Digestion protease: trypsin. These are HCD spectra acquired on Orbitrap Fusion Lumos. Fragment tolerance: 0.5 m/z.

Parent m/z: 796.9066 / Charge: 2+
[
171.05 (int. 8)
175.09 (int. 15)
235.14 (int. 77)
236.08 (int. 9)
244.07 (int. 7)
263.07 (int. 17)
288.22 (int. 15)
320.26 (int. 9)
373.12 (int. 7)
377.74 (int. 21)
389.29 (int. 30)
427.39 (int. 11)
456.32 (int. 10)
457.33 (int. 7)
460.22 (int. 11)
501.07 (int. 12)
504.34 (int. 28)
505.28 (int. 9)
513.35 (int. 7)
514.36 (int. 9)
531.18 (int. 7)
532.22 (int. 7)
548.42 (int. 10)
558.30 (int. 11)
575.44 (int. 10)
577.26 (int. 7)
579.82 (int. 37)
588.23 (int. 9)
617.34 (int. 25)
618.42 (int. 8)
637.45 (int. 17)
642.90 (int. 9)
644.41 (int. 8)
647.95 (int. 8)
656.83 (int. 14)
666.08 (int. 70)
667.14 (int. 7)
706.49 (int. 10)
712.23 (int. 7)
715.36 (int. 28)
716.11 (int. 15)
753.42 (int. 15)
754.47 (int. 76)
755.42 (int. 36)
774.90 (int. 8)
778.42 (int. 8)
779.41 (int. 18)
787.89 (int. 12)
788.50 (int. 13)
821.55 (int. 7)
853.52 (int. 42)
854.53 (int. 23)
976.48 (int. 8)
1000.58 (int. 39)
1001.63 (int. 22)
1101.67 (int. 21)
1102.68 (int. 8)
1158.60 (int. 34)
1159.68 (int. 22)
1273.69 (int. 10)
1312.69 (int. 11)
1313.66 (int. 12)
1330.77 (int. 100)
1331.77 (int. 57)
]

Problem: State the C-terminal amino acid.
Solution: Residue: arginine (R).

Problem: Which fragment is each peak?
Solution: 175.09 = y1+ | 235.14 = a2+ | 263.07 = b2+ | 288.22 = y2+ | 320.26 = b3+ | 389.29 = y3+ | 427.39 = y7++ | 501.07 = y8++ | 504.34 = y4+ | 505.28 = y4+ isotope | 579.82 = y10++ | 617.34 = y5+ | 618.42 = y5+ isotope | 637.45 = y11++ | 666.08 = y12++ | 715.36 = y13++ | 754.47 = y6+ | 755.42 = y6+ isotope | 787.89 = precursor-H2O++ | 821.55 = b8-H2O+ | 853.52 = y7+ | 854.53 = y7+ isotope | 976.48 = b9+ | 1000.58 = y8+ | 1001.63 = y8+ isotope | 1101.67 = y9+ | 1102.68 = y9+ isotope | 1158.60 = y10+ | 1159.68 = y10+ isotope | 1273.69 = y11+ | 1312.69 = y12-H2O+ | 1313.66 = y12-NH3+ | 1330.77 = y12+ | 1331.77 = y12+ isotope

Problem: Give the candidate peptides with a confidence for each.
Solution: {"YVGDGTFVHIDTIR": 0.99}

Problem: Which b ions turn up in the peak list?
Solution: b2, b3 and b9.

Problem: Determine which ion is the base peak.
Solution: The m/z 1330.77 peak is y12+, meaning the last 12 residues (GDGTFVHIDTIR), charge 1+.